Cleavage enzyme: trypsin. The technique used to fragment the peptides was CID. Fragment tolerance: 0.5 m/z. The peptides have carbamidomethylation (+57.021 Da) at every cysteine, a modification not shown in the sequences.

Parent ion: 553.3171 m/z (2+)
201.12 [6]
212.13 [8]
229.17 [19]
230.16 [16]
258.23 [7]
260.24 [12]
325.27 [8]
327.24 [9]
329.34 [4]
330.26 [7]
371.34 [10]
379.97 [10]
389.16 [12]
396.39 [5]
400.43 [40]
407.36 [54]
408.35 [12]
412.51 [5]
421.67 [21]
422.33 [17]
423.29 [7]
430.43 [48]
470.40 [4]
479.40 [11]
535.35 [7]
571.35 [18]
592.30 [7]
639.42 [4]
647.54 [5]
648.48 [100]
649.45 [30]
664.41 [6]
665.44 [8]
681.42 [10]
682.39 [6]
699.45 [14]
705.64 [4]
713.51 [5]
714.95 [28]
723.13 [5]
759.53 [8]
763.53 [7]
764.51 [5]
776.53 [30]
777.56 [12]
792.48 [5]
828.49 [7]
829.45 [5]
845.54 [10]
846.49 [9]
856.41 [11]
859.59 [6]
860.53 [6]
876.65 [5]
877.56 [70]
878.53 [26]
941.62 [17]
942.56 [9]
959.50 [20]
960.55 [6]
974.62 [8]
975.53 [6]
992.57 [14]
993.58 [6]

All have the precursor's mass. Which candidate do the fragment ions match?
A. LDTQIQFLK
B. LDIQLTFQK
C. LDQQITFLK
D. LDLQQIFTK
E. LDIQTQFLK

A, i.e. LDTQIQFLK. How many b and y ions does each candidate match? 14 for A, 7 for B, 8 for C, 6 for D and 12 for E.

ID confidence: 0.99
Peak annotations: 260.24 y2, 407.36 y3, 535.35 y4, 648.48 y5, 776.53 y6, 877.56 y7, 992.57 y8, 229.17 b2, 330.26 b3, 571.35 b5, 699.45 b6, 846.49 b7, 959.50 b8, 759.53 y6-NH3, 859.59 y7-H2O, 430.43 y7-H2O^2, 974.62 y8-H2O, 212.13 b2-NH3, 681.42 b6-H2O, 828.49 b7-H2O, 941.62 b8-H2O, 201.12 a2, 408.35 y3 isotope, 649.45 y5 isotope, 777.56 y6 isotope, 878.53 y7 isotope, 960.55 b8 isotope, 993.58 y8 isotope